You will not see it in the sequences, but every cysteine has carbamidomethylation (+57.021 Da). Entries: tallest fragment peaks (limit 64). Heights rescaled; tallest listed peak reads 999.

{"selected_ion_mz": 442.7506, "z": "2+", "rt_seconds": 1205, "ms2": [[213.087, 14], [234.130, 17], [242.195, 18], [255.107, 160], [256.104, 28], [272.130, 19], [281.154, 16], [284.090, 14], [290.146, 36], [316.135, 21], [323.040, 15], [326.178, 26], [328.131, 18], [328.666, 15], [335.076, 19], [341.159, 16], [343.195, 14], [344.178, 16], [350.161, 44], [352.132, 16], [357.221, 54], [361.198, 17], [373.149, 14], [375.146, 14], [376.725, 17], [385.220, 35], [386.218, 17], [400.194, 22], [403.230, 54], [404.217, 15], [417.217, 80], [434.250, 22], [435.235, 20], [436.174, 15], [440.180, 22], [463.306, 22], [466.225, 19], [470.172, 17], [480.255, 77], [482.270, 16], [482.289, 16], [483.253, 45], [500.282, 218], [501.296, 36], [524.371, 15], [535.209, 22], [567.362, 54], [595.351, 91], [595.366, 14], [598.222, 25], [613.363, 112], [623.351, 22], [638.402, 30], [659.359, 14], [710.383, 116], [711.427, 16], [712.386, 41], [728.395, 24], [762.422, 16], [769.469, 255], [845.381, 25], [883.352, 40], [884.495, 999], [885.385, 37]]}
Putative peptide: DRIPLDR - high, 99%
Error: -1.0 ppm | Bond coverage: 6 of 6 | Stretches of unproven order: none
Annotated peaks: 290.146 y2 +DR | 403.230 y3 +L | 500.282 y4 +P | 613.363 y5 +I | 769.469 y6 +R | 272.130 b2 +DR | 385.220 b3 +I | 482.270 b4 +P | 595.351 b5 +L | 710.383 b6 +D | 483.253 y4-NH3 | 376.725 y6-NH3^2 | 255.107 b2-NH3 | 357.221 a3 | 567.362 a5 | 884.495 prec

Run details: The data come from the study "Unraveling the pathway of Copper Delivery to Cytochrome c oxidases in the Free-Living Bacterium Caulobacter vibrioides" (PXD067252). The sample was sourced from Caulobacter vibrioides NA1000. Sample conditions: strain: NA1000; material: whole cells. Cleavage enzyme: trypsin. Note that the instrument was timsTOF Pro.